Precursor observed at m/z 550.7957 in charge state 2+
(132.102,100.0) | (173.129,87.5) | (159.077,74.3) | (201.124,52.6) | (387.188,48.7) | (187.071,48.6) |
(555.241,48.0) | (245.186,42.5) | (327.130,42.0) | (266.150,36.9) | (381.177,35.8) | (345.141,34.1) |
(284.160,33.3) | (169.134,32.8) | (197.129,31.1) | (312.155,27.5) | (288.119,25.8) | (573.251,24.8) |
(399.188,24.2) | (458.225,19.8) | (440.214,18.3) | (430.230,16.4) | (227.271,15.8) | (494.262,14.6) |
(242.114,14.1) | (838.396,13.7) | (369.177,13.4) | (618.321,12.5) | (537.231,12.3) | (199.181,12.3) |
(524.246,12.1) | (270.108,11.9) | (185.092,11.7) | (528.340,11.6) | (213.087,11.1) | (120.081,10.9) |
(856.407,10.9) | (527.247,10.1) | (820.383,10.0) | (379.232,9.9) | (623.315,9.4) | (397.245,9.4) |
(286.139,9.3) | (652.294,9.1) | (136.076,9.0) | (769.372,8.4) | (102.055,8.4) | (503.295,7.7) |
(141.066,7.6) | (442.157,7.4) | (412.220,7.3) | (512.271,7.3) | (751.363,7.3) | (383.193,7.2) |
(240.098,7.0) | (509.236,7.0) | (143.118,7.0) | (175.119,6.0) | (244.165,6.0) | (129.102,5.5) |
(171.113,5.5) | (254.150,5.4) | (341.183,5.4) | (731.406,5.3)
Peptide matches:
* DATGIDPVSLI	0.99
Modifications: none
Calculated monoisotopic mass: 1099.5761 Da
Error: +0.7 ppm
Bonds covered: 8 of 10
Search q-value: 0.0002
Residues whose order the peaks leave open: D1-A2, P7-V8
Assignments:
| m/z | ion |
|---|---|
| 132.10 | y(1) |
| 245.19 | y(2) |
| 528.34 | y(5) |
| 187.07 | b(2) |
| 288.12 | b(3) |
| 345.14 | b(4) |
| 458.23 | b(5) |
| 573.25 | b(6) |
| 769.37 | b(8) |
| 856.41 | b(9) |
| 270.11 | b(3)-H2O |
| 327.13 | b(4)-H2O |
| 440.21 | b(5)-H2O |
| 555.24 | b(6)-H2O |
| 652.29 | b(7)-H2O |
| 751.36 | b(8)-H2O |
| 838.40 | b(9)-H2O |
| 159.08 | a(2) |
| 430.23 | a(5) |
| 143.12 | internal GI-CO |
| 169.13 | internal PV-CO |
| 171.11 | internal GI |
| 173.13 | internal SL-CO |
| 185.09 | internal DP-CO |
| 197.13 | internal PV |
| 201.12 | internal SL |
| 213.09 | internal DP |
| 266.15 | internal PVS-H2O |
| 284.16 | internal PVS |
| 286.14 | internal GID |
| 312.16 | internal DPV |
| 383.19 | internal GIDP |
| 387.19 | internal TGID |
| 397.25 | internal PVSL |
| 399.19 | internal DPVS |

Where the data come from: The proteins underwent trypsin digestion. For these spectra the fragmentation method was HCD.